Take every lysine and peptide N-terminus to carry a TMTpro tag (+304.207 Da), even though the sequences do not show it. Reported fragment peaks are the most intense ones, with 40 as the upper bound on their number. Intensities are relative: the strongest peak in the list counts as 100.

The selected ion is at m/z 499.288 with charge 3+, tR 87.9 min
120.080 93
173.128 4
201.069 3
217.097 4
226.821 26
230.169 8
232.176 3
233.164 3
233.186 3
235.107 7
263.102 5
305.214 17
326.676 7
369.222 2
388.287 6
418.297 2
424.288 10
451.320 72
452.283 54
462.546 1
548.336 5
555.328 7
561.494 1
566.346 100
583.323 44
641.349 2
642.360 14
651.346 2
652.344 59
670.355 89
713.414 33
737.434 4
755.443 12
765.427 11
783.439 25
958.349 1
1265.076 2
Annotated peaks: 451.320 y1, 566.346 y2, 713.414 y3, 452.283 b1, 583.323 b2, 670.355 b3, 783.439 b4, 548.336 y2-18, 652.344 b3-18, 765.427 b4-18, 424.288 a1, 555.328 a2, 642.360 a3, 755.443 a4, 235.107 internal FD-28, 263.102 internal FD, 120.080 imm F, 305.214 cleaved tag
What it could be:
1. FMSLFDK - firm, 99%
Modifications: only the fixed ones
Intensity explained: 88%
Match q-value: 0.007
Stretches of unproven order: none

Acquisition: Peptides were produced with trypsin as the protease. Run on Orbitrap Fusion Lumos.